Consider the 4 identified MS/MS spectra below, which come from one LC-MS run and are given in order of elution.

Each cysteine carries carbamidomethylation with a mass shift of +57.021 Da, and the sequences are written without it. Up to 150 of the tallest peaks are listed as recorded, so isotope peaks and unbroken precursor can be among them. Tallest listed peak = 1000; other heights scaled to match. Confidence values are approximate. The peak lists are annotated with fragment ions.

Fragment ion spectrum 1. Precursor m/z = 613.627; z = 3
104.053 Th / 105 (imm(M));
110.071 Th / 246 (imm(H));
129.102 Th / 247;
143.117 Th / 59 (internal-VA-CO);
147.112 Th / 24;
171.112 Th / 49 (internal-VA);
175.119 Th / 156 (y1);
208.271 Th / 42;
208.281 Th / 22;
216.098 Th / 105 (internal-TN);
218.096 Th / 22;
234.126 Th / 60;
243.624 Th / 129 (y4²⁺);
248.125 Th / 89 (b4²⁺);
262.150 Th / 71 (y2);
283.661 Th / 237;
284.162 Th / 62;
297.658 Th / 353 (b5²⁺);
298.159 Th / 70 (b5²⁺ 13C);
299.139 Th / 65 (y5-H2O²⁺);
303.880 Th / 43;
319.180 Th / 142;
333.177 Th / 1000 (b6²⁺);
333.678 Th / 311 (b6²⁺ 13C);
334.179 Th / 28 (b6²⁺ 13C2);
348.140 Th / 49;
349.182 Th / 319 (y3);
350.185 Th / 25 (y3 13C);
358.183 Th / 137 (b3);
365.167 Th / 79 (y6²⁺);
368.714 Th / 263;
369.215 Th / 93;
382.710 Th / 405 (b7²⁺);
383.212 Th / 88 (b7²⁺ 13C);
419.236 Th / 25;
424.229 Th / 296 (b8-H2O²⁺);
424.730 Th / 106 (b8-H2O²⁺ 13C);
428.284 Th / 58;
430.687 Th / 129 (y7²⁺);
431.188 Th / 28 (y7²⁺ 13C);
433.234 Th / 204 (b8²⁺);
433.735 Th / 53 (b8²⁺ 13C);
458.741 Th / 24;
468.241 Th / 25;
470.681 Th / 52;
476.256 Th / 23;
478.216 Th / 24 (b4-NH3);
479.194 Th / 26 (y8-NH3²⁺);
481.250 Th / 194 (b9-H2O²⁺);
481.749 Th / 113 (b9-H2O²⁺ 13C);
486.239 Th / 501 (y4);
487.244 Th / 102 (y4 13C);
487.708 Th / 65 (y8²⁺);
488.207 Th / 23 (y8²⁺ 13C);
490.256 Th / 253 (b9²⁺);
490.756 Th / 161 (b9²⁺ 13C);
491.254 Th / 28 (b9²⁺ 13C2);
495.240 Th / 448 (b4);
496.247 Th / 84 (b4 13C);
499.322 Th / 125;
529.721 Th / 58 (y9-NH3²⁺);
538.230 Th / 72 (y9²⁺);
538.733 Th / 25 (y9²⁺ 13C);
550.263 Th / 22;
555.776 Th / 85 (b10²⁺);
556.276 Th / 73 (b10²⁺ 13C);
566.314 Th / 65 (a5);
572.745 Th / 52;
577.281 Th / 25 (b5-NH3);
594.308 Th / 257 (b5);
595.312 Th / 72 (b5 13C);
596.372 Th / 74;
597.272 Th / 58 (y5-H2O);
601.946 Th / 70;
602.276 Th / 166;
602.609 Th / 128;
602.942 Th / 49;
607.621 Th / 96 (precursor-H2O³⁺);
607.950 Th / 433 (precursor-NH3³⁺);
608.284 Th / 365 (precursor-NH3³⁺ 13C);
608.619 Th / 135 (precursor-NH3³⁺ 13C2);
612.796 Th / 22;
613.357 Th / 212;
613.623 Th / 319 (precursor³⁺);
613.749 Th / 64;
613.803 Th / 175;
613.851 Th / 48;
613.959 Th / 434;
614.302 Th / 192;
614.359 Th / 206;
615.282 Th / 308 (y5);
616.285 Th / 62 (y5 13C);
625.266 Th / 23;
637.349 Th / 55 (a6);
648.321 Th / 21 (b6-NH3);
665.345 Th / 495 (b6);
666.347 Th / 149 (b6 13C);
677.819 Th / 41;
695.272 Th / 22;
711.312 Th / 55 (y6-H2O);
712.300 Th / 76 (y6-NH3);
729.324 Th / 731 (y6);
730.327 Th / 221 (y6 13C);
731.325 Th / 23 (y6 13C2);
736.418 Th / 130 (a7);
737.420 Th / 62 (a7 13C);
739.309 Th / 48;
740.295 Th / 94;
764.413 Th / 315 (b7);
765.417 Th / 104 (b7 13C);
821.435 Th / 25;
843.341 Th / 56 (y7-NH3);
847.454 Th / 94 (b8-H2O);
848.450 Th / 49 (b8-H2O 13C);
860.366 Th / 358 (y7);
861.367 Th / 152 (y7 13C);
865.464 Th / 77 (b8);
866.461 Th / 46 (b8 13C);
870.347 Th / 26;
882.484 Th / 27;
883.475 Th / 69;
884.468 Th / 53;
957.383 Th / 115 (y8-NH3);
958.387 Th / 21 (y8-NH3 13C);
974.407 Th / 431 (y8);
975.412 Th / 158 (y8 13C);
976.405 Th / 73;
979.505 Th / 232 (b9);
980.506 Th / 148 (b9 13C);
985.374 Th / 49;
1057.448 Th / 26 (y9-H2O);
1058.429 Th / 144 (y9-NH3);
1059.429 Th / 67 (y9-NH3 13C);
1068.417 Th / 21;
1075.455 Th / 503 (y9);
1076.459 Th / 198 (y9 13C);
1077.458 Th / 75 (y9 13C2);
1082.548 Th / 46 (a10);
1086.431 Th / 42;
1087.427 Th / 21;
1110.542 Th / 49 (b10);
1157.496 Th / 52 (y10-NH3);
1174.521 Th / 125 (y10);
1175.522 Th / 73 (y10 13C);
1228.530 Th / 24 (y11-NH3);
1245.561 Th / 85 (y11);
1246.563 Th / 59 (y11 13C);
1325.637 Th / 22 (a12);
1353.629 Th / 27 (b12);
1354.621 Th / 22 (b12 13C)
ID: SNRHVAVTNMNEHSSR, very high
Mods: none; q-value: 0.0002; Observed mass: 1837.859 Da

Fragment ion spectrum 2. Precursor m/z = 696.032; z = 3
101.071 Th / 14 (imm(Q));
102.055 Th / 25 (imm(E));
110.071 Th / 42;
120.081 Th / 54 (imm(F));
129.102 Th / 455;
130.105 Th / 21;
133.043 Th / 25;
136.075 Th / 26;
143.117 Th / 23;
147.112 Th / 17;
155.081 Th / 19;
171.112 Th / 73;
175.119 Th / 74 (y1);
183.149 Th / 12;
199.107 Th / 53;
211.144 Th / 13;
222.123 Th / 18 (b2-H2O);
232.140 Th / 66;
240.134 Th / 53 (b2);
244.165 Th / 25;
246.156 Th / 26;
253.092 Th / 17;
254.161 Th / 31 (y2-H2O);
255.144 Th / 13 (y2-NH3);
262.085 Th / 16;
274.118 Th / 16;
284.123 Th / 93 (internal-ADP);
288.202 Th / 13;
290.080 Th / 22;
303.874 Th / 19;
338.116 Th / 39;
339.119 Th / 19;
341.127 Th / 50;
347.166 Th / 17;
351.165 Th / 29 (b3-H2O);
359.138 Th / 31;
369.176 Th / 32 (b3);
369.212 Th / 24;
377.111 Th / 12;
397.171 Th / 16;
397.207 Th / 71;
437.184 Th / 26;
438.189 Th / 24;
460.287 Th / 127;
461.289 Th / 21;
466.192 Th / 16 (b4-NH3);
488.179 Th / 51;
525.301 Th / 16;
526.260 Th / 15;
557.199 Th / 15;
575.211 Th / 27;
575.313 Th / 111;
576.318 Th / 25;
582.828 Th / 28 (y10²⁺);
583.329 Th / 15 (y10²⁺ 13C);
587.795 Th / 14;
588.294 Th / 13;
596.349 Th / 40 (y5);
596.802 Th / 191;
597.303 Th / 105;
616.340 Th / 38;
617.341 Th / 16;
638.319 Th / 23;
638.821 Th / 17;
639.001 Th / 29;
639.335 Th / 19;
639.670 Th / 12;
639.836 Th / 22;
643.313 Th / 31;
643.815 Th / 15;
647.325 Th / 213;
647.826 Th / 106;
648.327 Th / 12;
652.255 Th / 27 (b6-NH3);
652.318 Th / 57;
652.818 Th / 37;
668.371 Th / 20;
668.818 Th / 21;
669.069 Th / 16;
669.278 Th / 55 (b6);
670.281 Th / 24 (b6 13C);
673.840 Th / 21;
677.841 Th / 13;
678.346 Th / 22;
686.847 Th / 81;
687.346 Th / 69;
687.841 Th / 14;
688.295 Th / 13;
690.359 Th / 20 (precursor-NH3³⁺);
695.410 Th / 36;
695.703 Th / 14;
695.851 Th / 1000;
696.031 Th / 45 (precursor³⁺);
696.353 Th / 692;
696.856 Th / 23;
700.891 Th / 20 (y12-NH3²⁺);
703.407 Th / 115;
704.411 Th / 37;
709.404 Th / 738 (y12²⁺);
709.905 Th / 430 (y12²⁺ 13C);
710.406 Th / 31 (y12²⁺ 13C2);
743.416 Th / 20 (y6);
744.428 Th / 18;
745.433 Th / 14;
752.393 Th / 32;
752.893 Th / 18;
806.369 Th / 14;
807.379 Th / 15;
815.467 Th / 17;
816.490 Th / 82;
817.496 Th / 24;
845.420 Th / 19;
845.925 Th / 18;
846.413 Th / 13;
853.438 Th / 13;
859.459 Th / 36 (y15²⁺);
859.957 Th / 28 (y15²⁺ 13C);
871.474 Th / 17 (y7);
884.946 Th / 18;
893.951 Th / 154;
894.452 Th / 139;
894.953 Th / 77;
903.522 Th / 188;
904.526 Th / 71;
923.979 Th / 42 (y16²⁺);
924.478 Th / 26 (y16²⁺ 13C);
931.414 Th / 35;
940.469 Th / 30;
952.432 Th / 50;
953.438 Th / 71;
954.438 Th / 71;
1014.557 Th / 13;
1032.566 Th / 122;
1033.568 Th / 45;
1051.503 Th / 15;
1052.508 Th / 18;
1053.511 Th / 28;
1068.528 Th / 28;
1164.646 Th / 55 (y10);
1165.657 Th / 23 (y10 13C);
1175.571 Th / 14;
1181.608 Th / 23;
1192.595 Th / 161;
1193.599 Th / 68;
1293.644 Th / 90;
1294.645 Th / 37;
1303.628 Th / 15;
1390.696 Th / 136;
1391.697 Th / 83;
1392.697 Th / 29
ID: [Gln->pyro-Glu]-QKENADPRPPVQFPNLPR, high
Mods: cyclisation to pyroglutamate on the N-terminus; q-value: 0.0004; Source protein: Protein DDI1 homolog 2 (DDI2, Q5TDH0); Observed mass: 2085.074 Da

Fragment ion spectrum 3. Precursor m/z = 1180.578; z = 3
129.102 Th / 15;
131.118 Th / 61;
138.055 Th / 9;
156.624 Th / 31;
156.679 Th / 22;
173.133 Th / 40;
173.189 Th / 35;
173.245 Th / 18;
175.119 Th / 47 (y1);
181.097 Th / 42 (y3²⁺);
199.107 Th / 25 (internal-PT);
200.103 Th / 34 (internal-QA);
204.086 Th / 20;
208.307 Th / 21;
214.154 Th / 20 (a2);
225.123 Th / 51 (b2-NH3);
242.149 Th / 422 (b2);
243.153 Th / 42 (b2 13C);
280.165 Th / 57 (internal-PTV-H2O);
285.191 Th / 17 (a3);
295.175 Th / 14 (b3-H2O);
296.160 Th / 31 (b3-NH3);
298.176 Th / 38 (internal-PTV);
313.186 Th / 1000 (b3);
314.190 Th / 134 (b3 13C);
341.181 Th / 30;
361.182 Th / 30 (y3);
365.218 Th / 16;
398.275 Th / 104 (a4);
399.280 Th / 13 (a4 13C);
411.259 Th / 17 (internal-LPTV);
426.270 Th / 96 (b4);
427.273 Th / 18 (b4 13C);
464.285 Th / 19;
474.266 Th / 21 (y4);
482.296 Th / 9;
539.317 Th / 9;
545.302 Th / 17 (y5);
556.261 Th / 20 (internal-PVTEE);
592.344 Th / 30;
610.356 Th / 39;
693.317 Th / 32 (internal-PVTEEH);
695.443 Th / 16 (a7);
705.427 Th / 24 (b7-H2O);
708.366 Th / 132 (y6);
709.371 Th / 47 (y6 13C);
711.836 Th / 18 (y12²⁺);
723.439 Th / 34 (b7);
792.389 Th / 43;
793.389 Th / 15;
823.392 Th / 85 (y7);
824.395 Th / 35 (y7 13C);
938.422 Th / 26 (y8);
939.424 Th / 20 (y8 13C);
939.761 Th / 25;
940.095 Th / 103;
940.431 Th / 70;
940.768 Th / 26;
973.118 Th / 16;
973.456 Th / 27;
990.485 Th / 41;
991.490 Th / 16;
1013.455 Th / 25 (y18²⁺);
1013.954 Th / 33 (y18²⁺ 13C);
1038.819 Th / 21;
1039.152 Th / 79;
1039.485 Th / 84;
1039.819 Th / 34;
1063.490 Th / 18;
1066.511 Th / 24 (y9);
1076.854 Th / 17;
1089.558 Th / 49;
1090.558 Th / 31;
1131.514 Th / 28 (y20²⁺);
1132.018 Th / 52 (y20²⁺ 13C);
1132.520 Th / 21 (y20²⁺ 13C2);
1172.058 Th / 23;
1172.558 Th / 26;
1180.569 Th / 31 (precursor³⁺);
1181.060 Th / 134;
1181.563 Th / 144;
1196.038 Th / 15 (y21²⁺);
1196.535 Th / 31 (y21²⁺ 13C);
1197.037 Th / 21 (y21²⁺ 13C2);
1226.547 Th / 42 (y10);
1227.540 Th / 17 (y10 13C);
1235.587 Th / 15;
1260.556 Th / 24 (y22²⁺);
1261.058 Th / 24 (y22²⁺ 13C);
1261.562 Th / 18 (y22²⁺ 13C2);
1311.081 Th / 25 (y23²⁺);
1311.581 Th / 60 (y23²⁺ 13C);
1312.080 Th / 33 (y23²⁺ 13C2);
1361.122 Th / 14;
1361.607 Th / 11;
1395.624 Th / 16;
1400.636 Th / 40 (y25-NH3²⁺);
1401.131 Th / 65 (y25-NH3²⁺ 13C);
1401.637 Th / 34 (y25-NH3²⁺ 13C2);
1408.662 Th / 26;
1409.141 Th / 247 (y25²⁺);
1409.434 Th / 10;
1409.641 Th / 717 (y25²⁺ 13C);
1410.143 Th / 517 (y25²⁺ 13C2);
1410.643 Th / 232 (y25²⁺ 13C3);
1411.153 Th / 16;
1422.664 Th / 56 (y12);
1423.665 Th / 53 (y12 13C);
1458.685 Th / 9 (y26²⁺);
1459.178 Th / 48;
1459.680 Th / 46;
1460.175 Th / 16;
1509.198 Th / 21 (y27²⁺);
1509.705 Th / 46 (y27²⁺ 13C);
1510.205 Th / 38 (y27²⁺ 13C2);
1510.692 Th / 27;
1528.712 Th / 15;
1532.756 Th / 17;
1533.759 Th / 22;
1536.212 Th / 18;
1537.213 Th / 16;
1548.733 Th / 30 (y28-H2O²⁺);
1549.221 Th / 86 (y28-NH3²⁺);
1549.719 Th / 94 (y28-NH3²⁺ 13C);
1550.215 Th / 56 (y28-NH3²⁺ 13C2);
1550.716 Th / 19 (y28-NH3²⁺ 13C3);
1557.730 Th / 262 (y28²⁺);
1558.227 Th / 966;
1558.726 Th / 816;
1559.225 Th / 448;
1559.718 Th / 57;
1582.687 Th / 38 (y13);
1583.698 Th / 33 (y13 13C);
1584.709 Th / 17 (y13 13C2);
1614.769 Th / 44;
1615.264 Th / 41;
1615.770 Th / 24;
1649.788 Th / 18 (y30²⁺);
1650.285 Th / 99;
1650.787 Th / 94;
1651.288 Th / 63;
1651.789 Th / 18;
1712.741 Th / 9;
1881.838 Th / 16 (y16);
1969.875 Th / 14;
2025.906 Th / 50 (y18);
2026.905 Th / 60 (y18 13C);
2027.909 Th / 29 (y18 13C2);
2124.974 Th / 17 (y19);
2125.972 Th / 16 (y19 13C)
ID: IQALPTVPVTEEHVGSGLECPVCKDDYALGER, very high
Mods: only the fixed ones; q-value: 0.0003; Source protein: E3 ubiquitin-protein ligase RNF126 (RNF126, Q9BV68); Observed mass: 3538.712 Da

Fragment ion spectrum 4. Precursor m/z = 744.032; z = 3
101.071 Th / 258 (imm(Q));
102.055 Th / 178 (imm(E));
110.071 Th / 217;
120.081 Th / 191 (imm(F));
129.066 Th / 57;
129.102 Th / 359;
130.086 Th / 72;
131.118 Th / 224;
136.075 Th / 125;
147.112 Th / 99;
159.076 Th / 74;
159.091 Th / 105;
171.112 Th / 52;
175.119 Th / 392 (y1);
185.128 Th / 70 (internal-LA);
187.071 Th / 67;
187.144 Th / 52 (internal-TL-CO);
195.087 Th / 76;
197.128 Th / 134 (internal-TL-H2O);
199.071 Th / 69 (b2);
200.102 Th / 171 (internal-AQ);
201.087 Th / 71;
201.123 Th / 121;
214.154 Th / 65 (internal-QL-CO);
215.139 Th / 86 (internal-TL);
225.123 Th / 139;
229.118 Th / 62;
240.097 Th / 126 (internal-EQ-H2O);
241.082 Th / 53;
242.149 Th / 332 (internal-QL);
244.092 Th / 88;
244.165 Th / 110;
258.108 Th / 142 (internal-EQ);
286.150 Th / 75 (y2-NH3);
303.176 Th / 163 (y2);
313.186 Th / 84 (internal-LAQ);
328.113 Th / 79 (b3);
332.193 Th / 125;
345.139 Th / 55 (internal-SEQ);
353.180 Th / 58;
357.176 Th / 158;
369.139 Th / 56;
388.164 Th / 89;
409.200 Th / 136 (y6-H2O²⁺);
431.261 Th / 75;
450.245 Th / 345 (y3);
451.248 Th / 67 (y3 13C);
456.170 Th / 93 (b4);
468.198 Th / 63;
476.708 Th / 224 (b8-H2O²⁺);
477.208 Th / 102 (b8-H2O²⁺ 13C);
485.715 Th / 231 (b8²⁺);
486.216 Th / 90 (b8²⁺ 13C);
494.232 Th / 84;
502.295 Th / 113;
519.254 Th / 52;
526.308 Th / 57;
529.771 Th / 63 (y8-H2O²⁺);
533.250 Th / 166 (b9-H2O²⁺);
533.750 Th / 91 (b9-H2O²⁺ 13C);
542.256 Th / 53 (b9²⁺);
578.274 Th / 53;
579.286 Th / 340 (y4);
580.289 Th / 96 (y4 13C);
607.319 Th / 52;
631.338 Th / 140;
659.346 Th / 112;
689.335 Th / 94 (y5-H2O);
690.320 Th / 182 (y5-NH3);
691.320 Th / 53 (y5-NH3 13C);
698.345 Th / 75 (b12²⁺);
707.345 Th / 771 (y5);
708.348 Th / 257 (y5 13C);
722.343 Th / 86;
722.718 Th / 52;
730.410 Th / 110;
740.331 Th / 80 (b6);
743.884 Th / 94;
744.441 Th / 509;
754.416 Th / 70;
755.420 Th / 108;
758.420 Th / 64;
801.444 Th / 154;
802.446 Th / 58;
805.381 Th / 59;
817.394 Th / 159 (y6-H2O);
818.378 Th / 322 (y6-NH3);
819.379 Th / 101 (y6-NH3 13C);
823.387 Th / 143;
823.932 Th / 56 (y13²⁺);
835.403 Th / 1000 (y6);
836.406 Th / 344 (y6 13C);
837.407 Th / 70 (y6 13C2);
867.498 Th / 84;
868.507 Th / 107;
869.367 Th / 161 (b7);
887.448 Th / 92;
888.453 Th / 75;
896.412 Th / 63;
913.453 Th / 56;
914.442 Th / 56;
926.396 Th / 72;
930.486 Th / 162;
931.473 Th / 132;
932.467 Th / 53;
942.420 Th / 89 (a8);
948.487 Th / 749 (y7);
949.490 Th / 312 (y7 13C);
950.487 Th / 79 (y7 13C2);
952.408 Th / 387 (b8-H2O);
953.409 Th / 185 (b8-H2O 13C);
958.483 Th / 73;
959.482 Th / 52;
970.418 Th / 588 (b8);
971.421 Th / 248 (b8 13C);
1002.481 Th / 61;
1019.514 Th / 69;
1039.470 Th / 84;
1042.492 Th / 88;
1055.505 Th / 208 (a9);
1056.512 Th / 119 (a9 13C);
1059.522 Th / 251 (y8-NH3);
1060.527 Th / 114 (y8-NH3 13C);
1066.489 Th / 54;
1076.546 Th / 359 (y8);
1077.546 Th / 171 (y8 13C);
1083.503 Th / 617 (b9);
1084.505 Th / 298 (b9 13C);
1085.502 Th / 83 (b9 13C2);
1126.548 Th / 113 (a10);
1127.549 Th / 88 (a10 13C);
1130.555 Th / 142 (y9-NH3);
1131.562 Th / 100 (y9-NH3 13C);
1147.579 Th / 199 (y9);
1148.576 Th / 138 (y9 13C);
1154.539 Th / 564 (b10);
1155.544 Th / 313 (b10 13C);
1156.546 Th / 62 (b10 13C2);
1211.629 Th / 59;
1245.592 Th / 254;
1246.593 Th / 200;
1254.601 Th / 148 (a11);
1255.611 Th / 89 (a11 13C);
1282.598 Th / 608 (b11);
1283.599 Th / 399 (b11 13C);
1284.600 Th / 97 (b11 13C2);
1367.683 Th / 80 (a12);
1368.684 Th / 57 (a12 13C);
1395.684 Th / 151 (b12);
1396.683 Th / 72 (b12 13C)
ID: [Gln->pyro-Glu]-QSEQQRETLAQLQQEFQR, very high
Mods: cyclisation to pyroglutamate on the N-terminus; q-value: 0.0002; Source protein: Prefoldin subunit 6 (PFDN6, O15212); Observed mass: 2229.074 Da

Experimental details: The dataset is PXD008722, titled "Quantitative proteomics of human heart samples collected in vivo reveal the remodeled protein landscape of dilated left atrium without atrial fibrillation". The sample is from Homo sapiens. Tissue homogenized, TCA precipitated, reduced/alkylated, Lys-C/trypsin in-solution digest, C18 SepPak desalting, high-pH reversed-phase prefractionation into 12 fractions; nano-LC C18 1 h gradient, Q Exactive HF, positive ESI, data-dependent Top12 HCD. Experimental condition: material: right atrium biopsy; clinical group: mitral valve regurgitation; fraction: 12. The sample was digested using trypsin. The fragmentation method was HCD.